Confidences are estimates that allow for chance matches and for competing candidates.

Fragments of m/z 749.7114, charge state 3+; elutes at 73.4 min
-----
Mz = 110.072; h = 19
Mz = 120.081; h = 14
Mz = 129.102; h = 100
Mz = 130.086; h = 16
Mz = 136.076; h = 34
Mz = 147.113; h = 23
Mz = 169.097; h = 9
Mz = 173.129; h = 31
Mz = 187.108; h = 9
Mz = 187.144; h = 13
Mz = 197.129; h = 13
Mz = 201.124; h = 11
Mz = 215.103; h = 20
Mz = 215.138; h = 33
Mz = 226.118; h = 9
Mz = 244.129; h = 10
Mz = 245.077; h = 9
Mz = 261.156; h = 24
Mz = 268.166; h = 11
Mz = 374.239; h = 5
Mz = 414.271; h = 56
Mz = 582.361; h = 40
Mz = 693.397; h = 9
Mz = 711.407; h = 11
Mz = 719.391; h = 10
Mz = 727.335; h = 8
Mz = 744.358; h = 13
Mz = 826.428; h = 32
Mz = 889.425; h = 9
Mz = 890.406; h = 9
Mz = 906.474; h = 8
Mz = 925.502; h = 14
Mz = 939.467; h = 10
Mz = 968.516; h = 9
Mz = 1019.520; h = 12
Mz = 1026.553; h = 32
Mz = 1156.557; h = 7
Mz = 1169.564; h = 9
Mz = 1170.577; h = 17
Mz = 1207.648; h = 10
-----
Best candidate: EIKVDEYITHNMTLADINK, probability 90%
PTMs: none
Molecular formula: C98H159N25O33S
Share of listed intensity explained: 39%
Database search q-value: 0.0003
Organism: Solanum lycopersicum
Neutral mass: 2246.112 Da
Stretches of unproven order: E1-V4, D5-H10, N11-D16
Fragment ions: 110.072 -> imm H | 129.102 -> y1-H2O | 130.086 -> y1-NH3 | 136.076 -> imm Y | 147.113 -> y1 | 215.138 -> a2 | 244.129 -> y2-NH3 | 261.156 -> y2 | 374.239 -> y3 | 889.425 -> y15^2+ | 1019.520 -> y9

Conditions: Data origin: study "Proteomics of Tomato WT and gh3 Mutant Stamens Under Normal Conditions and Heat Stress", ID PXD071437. The sample analysed here came from Solanum lycopersicum. Sample conditions: strain: Micro-Tom; material: stamens from 10 mm floral buds. Proteins were subjected to digestion with trypsin. The experiment used Q Exactive as its mass spectrometer.